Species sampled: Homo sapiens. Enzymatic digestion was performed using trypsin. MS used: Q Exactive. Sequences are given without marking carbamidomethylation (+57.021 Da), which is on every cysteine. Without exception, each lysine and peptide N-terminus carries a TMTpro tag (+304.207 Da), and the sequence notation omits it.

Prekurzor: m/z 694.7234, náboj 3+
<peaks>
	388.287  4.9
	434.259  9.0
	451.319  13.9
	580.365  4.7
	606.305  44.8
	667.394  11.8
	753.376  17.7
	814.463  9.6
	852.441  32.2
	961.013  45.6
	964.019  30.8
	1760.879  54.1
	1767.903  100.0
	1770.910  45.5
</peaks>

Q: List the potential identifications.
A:
1. EGDFVLRFFSEK (confident)

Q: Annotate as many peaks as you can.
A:
434.259 b(1)
451.319 y(1)
580.365 y(2)
606.305 b(3)
667.394 y(3)
753.376 b(4)
814.463 y(4)
852.441 b(5)

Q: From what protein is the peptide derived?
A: Calpain-1 catalytic subunit (CAPN1, P07384), residues 506 to 517.

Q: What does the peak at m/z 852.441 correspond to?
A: You are looking at b(5) at m/z 852.441, which corresponds to the first 5 residues (EGDFV), charge 1+.

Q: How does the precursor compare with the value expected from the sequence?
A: The calculated m/z comes out at 694.7220, for an error of +2.0 ppm.